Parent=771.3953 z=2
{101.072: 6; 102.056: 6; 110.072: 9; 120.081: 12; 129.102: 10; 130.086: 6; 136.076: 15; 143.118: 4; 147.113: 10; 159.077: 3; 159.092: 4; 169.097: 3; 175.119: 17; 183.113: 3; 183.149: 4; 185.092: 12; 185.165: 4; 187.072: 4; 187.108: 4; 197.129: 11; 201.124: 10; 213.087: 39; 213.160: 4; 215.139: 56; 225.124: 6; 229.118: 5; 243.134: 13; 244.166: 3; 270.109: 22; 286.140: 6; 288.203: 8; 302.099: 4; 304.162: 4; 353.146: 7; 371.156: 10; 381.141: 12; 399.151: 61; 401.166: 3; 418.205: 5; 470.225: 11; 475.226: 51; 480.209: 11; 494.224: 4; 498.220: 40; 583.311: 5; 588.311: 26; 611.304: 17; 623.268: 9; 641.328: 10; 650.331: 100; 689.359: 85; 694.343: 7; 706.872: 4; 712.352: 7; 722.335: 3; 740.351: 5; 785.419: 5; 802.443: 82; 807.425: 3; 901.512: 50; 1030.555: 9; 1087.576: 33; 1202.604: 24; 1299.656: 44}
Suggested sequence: ELPDGQ[Deamidated]VITIGNER
Conf.: 99%
PTMs: deamidation on Q6
Elemental formula: C65H108N18O25
Monoisotopic mass: 1540.7733 Da
Explained intensity: 83%
Bond coverage: 13 of 13
Precursor neutral mass: 1540.776 Da
Ion assignments:
650.331	y12++
689.359	y6
802.443	y7
399.151	internal PDGQ[Deamidated]
215.139	a2
475.226	y4
901.512	y8
1299.656	y12
498.220	internal PDGQ[Deamidated]V
213.087	internal PD
1087.576	y10
588.311	y5
1202.604	y11
270.109	internal PDG
175.119	y1
611.304	internal PDGQ[Deamidated]VI
243.134	b2
185.092	internal PD-CO
201.124	internal Q[Deamidated]V-CO
641.328	y12-H2O++
623.268	b6-H2O
1030.555	y9
712.352	a7
102.056	a1
286.140	internal GQ[Deamidated]V
225.124	b2-H2O
229.118	internal Q[Deamidated]V
418.205	y3
740.351	b7
785.419	y7-NH3
185.165	internal VI-CO
302.099	internal DGQ[Deamidated]
494.224	b5-H2O
213.160	internal VI
187.072	internal GQ[Deamidated]
706.872	y13++
304.162	y2
401.166	internal DGQ[Deamidated]V
722.335	b7-H2O
159.077	internal GQ[Deamidated]-CO

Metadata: Sample organism: Homo sapiens. Sample details: material: saliva; clinical group: healthy; fraction: 3. Tandem mass spectra were obtained by HCD.